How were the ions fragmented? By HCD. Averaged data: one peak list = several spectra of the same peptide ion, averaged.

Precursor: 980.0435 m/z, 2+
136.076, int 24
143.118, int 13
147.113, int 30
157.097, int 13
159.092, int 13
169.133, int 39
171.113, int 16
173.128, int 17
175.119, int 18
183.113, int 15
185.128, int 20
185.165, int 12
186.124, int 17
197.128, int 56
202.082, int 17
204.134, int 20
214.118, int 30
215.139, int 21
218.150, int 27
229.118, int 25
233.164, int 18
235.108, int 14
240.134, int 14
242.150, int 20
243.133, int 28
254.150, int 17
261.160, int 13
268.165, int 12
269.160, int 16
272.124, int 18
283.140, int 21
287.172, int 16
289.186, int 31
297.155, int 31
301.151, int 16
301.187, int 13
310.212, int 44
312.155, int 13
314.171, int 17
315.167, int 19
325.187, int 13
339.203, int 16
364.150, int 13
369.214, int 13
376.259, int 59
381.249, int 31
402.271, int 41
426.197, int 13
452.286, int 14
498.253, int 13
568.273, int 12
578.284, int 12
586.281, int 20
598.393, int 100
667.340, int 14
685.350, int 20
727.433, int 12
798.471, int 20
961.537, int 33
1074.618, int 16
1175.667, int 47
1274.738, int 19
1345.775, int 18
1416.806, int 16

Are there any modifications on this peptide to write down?
The answer is no.

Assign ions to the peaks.
mz,ion
147.113,y1 +K
218.150,y2 +A
289.186,y3 +A
402.271,y4 +L
598.393,y6 +PV
727.433,y7 +E
798.471,y8 +A
961.537,y9 +Y
1074.618,y10 +L
1175.667,y11 +T
1274.738,y12 +V
1345.775,y13 +A
1416.806,y14 +A
157.097,b2 +VG
214.118,b3 +G
301.151,b4 +S
685.350,b8
283.140,b4-H2O
667.340,b8-H2O
186.124,a3
202.082,internal-GGS
242.150,internal-AAV
272.124,internal-EAA
310.212,internal-PVL
314.171,internal-LEA
315.167,internal-GGSL
364.150,internal-YAE
381.249,internal-PVLA
452.286,internal-PVLAA
136.076,Imm-Y

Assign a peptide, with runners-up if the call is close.
VGGSLEAAVTLYAEPVLAAK [99%]

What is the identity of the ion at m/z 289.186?
The identity of the m/z 289.186 peak is y3: the last 3 residues (AAK), charge 1+.

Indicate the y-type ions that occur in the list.
y1, y2, y3, y4, y6, y7, y8, y9, y10, y11, y12, y13 and y14.

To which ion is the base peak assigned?
Peak m/z 598.393 -> y6: the last 6 residues (PVLAAK), charge 1+.